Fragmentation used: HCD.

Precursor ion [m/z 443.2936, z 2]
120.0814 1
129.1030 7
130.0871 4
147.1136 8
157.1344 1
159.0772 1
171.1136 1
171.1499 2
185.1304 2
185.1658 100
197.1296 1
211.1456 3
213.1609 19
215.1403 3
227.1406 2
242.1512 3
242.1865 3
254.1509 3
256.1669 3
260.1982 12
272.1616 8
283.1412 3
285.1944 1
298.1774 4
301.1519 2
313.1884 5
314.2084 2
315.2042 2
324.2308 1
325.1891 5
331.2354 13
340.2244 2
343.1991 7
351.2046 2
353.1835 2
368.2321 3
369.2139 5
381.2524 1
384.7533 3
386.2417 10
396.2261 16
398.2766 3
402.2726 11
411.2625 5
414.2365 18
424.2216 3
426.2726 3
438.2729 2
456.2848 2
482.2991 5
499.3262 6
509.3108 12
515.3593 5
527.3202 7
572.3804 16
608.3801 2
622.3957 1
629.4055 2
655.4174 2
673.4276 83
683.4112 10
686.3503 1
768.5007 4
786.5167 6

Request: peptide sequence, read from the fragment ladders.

The uncharged mass of the precursor at m/z 443.2936 (2+) is 884.573 Da.

From the C-terminus, the y series, with water plus one proton (19.018) as its origin:
y1 147.1136: +128.0958 = K
y2 260.1982: +113.0846 = L/I
y3 331.2354: +71.0372 = A
y4 402.2726: +71.0372 = A
y5 515.3593: +113.0867 = L/I
y6 572.3804: +57.0211 = G
y7 673.4276: +101.0472 = T
y8 786.5167: +113.0891 = L/I
From the final y ion to the whole peptide (MH+): 99.06 = V

b ions in order from the N-terminus, measured from a proton (1.007):
b2 213.1609: +212.1536 = a gap (could be L/I + V, in either order)
b3 314.2084: +101.0475 = T

Result: VITGLAALK, 884.570 Da (calculated). Caveat: nothing in these steps tells L from I.

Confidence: 0.99
Annotated peaks:
147.1136  y1
260.1982  y2
331.2354  y3
402.2726  y4
515.3593  y5
572.3804  y6
673.4276  y7
786.5167  y8
213.1609  b2
314.2084  b3
129.1030  y1-H2O
130.0871  y1-NH3
242.1865  y2-H2O
655.4174  y7-H2O
768.5007  y8-H2O
384.7533  y8-H2O(2+)
608.3801  b7-H2O
185.1658  a2
157.1344  int. LA-CO
159.0772  int. TG
171.1136  int. GL
185.1304  int. LA
197.1296  int. IT-H2O
215.1403  int. IT
242.1512  int. GLA
254.1509  int. ITG-H2O
256.1669  int. LAA
272.1616  int. ITG
313.1884  int. GLAA
343.1991  int. TGLA